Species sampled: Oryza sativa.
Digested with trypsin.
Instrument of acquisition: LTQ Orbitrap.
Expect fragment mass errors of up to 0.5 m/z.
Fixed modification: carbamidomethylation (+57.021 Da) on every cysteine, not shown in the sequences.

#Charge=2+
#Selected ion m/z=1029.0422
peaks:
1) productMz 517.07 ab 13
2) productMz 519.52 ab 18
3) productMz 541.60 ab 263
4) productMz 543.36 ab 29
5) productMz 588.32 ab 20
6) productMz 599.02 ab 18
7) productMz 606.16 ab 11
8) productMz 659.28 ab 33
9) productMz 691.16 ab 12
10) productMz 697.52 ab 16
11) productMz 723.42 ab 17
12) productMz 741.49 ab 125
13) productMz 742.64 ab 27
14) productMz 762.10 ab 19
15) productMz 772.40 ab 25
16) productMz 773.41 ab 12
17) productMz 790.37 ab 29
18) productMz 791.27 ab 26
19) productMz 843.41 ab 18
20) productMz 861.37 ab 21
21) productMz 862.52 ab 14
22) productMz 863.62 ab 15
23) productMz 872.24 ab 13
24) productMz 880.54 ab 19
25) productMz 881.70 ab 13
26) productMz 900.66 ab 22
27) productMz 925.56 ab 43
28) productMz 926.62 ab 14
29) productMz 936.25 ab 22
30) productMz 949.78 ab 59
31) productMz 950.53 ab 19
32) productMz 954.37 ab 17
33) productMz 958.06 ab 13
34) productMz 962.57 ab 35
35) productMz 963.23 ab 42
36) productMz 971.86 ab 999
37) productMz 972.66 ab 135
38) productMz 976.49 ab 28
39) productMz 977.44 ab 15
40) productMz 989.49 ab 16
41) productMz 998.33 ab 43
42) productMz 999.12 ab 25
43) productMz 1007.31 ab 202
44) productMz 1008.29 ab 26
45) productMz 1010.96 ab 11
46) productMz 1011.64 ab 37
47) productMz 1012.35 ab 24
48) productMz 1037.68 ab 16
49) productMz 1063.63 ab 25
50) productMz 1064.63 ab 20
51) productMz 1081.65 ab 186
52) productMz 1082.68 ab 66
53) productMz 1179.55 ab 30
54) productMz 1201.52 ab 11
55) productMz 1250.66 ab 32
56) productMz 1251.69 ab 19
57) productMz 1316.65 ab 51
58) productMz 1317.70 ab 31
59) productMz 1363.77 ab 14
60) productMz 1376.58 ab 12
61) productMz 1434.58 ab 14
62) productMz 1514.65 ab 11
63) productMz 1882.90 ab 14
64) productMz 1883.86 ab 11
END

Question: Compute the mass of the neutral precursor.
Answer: Applying (m/z − 1.00728) × 2 yields 2056.070 Da.

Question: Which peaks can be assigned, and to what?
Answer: 543.36 y5; 741.49 y7 +PT; 1081.65 y10 +ALR; 541.60 y10++; 900.66 y18++; 936.25 y19++ +A; 971.86 y20++ +A; 790.37 b9; 861.37 b10 +A; 976.49 b11 +D; 1316.65 b14 +ALR; 1063.63 y10-H2O; 1250.66 y12-NH3; 962.57 y20-H2O++; 588.32 b7-H2O; 659.28 b8-H2O; 772.40 b9-H2O; 742.64 y7 isotope; 773.41 b9-H2O isotope; 862.52 b10 isotope; 977.44 b11 isotope; 1082.68 y10 isotope; 1251.69 y12-NH3 isotope; 1317.70 b14 isotope

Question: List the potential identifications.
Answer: DAAGYGAALADALRPTPGLTR (prob. 99%)

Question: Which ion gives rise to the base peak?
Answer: m/z 971.86: y20++, the last 20 residues (AAGYGAALADALRPTPGLTR), charge 2+.

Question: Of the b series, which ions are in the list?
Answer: b9, b10, b11 and b14.